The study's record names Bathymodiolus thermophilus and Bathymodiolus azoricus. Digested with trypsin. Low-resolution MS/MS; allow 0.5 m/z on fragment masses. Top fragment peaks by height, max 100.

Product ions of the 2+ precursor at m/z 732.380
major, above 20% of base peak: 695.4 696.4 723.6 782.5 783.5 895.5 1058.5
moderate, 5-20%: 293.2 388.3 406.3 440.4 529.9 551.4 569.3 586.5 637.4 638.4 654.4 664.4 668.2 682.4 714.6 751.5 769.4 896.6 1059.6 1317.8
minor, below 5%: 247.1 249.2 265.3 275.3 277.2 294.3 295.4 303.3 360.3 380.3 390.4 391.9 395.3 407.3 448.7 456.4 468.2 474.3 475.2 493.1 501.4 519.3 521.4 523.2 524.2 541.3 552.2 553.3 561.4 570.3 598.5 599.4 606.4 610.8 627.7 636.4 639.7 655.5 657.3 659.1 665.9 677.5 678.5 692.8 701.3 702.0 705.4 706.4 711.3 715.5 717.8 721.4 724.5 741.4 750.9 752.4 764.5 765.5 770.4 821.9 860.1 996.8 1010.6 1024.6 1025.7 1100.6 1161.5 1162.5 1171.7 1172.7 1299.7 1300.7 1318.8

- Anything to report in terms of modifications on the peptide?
  None to report.

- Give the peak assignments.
  a2 = 265.3, b2 = 293.2, b3-18 = 388.3, y8^2 = 391.9, b3 = 406.3, b3 iso1 = 407.3, y4 = 440.4, y10^2 = 529.9, b4-18 = 551.4, b4 = 569.3, b4 iso1 = 570.3, y11^2 = 586.5, y6 = 598.5, a5 = 654.4, b5-18 = 664.4, y7-18 = 677.5, b5 = 682.4, y7 = 695.4, y7 iso1 = 696.4, p-18^2 = 723.6, b6-18 = 751.5, b6-18 iso1 = 752.4, y8-18 = 764.5, y8-18 iso1 = 765.5, b6 = 769.4, b6 iso1 = 770.4, y8 = 782.5, y8 iso1 = 783.5, y9 = 895.5, y9 iso1 = 896.6, b9 = 1024.6, b9 iso1 = 1025.7, y10 = 1058.5, y10 iso1 = 1059.6, b10 = 1161.5, b10 iso1 = 1162.5, y11 = 1171.7, y11 iso1 = 1172.7

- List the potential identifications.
  EYLYLSPGTHGVK
Match confidence: secure, 99%